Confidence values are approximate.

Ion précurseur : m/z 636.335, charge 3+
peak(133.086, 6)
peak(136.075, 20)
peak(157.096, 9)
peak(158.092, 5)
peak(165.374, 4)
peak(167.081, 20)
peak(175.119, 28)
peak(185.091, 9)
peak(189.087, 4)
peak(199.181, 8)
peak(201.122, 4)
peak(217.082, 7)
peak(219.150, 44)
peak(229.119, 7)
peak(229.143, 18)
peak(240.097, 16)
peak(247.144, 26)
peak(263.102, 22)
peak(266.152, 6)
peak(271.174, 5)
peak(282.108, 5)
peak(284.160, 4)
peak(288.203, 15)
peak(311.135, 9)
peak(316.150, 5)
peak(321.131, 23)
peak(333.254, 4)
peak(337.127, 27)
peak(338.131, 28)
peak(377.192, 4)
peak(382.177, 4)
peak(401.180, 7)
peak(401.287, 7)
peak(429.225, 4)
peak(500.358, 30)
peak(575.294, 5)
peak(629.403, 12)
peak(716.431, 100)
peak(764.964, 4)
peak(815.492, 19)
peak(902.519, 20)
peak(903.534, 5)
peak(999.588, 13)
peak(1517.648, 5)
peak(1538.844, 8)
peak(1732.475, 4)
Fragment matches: 175.12 y1, 288.20 y2, 401.29 y3, 500.36 y4, 629.40 y5, 716.43 y6, 815.49 y7, 902.52 y8, 999.59 y9, 247.14 b2, 575.29 b5, 158.09 y1-NH3, 271.17 y2-NH3, 219.15 a2, 157.10 internal PS-CO, 167.08 internal PS-H2O, 185.09 internal PS, 189.09 internal SE-CO, 201.12 internal VE-CO, 217.08 internal SE, 229.12 internal VE, 263.10 internal FD, 266.15 internal PSV-H2O, 284.16 internal PSV, 316.15 internal VSE
Potential peptides:
- FVEQAAFDPSVSEVLLR (confidence 99%)
Modifications: none
Molecular formula: C87H135N21O27
Bond coverage: 11 of 16
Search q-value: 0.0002
From protein: Reverse transcriptase domain-containing protein (SMACR_06591, A0A8S8ZYK5)
Position in protein: 80-96
Protein's organism: Sordaria macrospora

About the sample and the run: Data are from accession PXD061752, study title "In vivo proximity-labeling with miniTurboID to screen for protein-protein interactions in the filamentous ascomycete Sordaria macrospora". The sample material stems from Sordaria macrospora. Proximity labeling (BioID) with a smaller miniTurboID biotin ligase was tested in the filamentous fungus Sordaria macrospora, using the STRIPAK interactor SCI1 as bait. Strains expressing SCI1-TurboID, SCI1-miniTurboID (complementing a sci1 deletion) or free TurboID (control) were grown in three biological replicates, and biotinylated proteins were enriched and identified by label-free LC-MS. The sample: material: mycelium, biotin affinity-enriched proteins; medium: Biomalt maize medium. Proteolytic enzyme: trypsin. Instrument of acquisition: Q Exactive HF. Fragment m/z values are singly charged equivalents where a charge could be assigned, and as recorded otherwise.